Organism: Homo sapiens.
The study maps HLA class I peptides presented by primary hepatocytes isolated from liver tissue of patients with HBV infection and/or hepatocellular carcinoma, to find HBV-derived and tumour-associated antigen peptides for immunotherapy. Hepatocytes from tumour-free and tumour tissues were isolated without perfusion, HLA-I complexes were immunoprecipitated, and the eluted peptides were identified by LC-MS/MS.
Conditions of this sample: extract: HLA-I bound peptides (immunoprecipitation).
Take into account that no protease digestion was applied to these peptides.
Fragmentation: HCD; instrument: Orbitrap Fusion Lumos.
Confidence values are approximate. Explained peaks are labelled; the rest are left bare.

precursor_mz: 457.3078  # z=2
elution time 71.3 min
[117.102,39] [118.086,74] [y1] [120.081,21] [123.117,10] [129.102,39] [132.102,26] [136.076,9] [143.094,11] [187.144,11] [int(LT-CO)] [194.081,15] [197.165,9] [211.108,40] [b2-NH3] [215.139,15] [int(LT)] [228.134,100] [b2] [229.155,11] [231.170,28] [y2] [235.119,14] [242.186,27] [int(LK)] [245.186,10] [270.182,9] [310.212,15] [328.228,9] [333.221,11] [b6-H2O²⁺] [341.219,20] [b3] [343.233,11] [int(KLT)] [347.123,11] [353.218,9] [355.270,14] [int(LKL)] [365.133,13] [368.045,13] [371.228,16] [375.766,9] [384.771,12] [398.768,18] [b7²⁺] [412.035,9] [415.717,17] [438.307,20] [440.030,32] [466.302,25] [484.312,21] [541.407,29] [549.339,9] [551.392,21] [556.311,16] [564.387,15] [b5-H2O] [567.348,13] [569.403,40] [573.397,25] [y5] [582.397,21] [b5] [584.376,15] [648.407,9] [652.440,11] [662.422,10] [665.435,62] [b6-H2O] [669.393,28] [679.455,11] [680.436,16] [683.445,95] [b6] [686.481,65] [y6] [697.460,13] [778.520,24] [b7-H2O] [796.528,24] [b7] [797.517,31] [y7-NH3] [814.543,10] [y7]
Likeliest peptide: VQLKLTIV
ID confidence: 0.99
Mods: none
Calculated mass: 912.6008 Da
Precursor mass error: +0.3 ppm
Matched intensity: 51%
Bond coverage: 6 of 7
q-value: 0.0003